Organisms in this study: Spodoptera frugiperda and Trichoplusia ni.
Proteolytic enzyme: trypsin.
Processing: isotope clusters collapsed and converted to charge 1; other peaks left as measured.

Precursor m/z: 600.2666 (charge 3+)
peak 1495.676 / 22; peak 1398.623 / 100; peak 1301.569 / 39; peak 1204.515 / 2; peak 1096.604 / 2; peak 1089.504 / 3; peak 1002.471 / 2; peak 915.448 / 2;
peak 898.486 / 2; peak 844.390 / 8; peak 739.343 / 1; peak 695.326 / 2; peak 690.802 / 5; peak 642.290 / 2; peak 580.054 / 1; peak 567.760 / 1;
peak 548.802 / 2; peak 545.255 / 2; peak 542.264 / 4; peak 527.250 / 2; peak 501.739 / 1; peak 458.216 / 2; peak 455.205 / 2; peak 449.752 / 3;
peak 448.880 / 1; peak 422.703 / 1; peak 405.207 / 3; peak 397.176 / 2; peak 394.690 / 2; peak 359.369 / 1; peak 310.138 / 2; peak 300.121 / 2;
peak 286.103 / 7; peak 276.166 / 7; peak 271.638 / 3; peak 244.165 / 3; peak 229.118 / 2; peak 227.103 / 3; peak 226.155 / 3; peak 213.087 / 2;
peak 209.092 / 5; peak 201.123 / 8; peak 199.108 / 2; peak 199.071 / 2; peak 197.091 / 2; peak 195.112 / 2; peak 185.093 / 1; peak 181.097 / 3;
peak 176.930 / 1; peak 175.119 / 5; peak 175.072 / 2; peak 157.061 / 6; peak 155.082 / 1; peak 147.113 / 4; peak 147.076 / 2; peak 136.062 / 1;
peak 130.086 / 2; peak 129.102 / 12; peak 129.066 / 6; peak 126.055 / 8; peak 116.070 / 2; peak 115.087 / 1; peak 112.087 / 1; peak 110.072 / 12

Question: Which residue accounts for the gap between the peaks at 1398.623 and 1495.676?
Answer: The distance between the peaks is 97.053, which fits the residue mass of proline (P), 97.053.

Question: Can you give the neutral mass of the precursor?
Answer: It is 1797.778 Da, since (m/z − 1.00728) × 3 gives that value.

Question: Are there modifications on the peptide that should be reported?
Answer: Modifications to report: none.

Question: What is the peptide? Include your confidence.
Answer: SSEPPPDSSAGGSTHETR (almost certain)

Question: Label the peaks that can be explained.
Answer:
ion	m/z
imm. H	110.072
imm. R-NH3	112.087
internal AG	129.066
a2+	147.076
b2-H2O+	157.061
b2+	175.072
y1+	175.119
internal PD-CO	185.093
internal PP	195.112
internal EP-CO	199.108
internal EP-H2O	209.092
internal PD	213.087
internal EP	227.103
y4++	271.638
y2+	276.166
b3-H2O+	286.103
internal PDS	300.121
internal PPD	310.138
y3+	405.207
y8++	422.703
y9++	458.216
y10++	501.739
y4+	542.264
y11++	545.255
y13-H2O++	642.290
y14-H2O++	690.802
y15-H2O++	739.343
y8+	844.390
y10+	1002.471
y11+	1089.504
y12+	1204.515
y13+	1301.569
y14+	1398.623
y15+	1495.676

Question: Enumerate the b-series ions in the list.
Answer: b2.

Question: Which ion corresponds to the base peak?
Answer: m/z 1398.623 is identified as y14+, representing the last 14 residues (PPDSSAGGSTHETR), charge 1+.